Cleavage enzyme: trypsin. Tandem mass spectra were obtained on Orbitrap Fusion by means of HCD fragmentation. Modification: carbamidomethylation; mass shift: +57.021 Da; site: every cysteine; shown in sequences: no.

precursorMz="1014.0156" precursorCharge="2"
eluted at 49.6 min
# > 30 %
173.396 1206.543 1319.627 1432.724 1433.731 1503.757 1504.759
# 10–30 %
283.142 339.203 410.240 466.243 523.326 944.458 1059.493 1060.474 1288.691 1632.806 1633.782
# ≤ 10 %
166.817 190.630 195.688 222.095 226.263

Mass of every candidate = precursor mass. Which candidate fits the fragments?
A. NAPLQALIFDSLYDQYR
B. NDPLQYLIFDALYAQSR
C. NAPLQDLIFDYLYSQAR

The answer is NAPLQALIFDSLYDQYR, option A. Ion matches (b and y): 8 for A, 0 for B and 2 for C.

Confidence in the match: 0.99
Ions assigned:
- 283.142: b3
- 339.203: internal-PLQ
- 410.240: internal-APLQ
- 466.243: y3
- 523.326: internal-PLQAL
- 944.458: y7
- 1059.493: y8
- 1206.543: y9
- 1319.627: y10
- 1432.724: y11
- 1433.731: y11 isotope
- 1503.757: y12
- 1504.759: y12 isotope